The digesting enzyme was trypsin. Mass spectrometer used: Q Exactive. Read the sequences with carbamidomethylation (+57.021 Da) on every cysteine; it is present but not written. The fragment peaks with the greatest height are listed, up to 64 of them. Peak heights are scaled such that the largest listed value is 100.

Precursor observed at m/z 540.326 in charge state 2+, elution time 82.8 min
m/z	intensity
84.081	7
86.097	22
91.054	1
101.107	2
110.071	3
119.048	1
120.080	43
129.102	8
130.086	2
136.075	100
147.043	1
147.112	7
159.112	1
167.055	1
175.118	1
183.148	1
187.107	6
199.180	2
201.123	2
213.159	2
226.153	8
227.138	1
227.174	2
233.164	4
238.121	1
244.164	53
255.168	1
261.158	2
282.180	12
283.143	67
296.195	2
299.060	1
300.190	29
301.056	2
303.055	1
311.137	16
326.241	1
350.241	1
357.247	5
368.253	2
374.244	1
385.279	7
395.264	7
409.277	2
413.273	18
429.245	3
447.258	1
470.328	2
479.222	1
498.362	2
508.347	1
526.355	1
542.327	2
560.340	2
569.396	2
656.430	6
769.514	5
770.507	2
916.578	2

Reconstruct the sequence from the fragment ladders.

Since the precursor at m/z 540.326 has charge 2+, its neutral mass is 1078.637 Da.

y fragments, read from the C-terminus, starting with one water and one proton (19.018):
y1 147.112: +128.094 = K
y2 244.164: +97.052 = P
y3 357.247: +113.083 = L/I
y4 470.328: +113.081 = L/I
y5 569.396: +99.068 = V
y6 656.430: +87.034 = S
y7 769.514: +113.084 = L/I
y8 916.578: +147.064 = F
Whole peptide (MH+) minus the last y ion: 163.07 = Y

Matched to YFLSVLIPK, 1078.643 Da calc. Caveat: nothing in these steps tells L from I.

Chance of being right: 99%
Labelled peaks: 147.112 is y1; 244.164 is y2; 357.247 is y3; 470.328 is y4; 569.396 is y5; 656.430 is y6; 769.514 is y7; 916.578 is y8; 311.137 is b2; 129.102 is y1-H2O; 130.086 is y1-NH3; 226.153 is y2-H2O; 227.138 is y2-NH3; 283.143 is a2; 159.112 is internal-SV-CO; 187.107 is internal-SV; 199.180 is internal-LI-CO; 201.123 is internal-LS; 213.159 is internal-VL; 227.174 is internal-LI; 233.164 is internal-FL-CO; 261.158 is internal-FL; 282.180 is internal-LSV-H2O; 300.190 is internal-LSV; 326.241 is internal-VLI; 413.273 is internal-LSVL; 447.258 is internal-FLSV; 84.081 is immonium K-NH3; 86.097 is immonium L/I; 101.107 is immonium K; 120.080 is immonium F; 136.075 is immonium Y